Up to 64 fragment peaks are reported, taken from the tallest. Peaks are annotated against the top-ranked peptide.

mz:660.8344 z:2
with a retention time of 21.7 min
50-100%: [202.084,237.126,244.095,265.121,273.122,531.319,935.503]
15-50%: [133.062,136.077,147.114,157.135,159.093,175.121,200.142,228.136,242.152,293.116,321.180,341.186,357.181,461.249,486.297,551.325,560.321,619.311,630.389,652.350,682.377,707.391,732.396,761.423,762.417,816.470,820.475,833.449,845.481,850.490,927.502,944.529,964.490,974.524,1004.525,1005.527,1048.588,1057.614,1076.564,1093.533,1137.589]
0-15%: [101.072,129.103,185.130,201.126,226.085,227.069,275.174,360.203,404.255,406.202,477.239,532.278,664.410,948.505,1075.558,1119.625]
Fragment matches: y1 +K = 147.114 | y4 +PEI = 486.297 | y6 +FE = 762.417 | y7 +A = 833.449 | y8 +M = 964.490 | y9 +E = 1093.533 | b2 +NL = 228.136 | b3 +E = 357.181 | y1-H2O = 129.103 | a2 = 200.142
Top candidate: NLEMAFEPEIK
Confidence: strong
Mods: none | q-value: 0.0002 | Taxon: Saccharomyces cerevisiae | Neutral mass: 1319.654 Da

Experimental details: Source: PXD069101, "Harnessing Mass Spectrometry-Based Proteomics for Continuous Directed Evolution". This sample is of Saccharomyces cerevisiae origin. The sample: method: nano C18 LC, Orbitrap Fusion DDA, label-free. Peptides were generated by digestion with trypsin. Fragmentation mode: HCD.